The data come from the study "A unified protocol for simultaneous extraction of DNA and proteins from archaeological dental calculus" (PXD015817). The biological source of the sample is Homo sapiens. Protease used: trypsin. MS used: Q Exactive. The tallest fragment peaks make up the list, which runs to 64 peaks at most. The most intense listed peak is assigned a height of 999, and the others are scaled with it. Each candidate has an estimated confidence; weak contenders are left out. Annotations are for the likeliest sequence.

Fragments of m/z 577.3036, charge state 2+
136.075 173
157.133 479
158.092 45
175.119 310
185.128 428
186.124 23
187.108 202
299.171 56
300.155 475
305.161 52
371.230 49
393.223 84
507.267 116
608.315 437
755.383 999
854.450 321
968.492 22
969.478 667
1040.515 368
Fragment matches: 157.133 (a2), 158.092 (y1-NH3), 175.119 (y1), 185.128 (b2), 300.155 (b3), 305.161 (y2-NH3), 393.223 (y3), 507.267 (y4), 608.315 (y5), 755.383 (y6), 854.450 (y7), 969.478 (y8), 1040.515 (y9)
First choice: IAN[+0.9840]VFTNAFR
Confidence in the match: high
Competing matches: none in contention
Modified residues: deamidation on N3
Formula: C53H80N14O15
Calculated mass: 1152.5928 Da
Error: -0.1 ppm
Explained intensity: 90%
Bond coverage: 8 of 9
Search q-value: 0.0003
From protein: Myeloperoxidase (MPO, P05164)
Residues: 490-499
Residues whose order the peaks leave open: A8-F9